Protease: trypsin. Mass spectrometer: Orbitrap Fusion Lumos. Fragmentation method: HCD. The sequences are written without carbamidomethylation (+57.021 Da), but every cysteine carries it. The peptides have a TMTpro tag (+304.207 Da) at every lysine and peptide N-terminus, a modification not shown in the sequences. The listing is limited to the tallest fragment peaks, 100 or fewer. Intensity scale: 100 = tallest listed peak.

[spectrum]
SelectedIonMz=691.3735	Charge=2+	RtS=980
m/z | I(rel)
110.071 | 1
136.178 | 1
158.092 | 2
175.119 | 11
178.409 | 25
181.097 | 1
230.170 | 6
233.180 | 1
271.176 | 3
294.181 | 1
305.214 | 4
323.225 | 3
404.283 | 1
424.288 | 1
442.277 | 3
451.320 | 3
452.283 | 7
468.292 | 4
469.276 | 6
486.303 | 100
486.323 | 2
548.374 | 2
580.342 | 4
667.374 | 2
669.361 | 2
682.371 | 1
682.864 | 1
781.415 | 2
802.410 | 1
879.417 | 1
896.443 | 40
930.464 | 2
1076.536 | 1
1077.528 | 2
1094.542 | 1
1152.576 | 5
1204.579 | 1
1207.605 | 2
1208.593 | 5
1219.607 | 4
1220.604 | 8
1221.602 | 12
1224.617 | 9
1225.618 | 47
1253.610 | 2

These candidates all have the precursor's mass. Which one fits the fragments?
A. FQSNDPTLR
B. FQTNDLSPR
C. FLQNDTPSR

It's A: FQSNDPTLR.

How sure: 0.99
Peak annotations: 175.119 (y1); 486.303 (y4); 802.410 (y7); 930.464 (y8); 452.283 (b1); 580.342 (b2); 667.374 (b3); 781.415 (b4); 896.443 (b5); 1094.542 (b7); 158.092 (y1-NH3); 271.176 (y2-NH3); 468.292 (y4-H2O); 469.276 (y4-NH3); 879.417 (b5-NH3); 1076.536 (b7-H2O); 424.288 (a1); 682.371 (parent-H2O²⁺); 682.864 (parent-NH3²⁺); 305.214 (cleaved tag)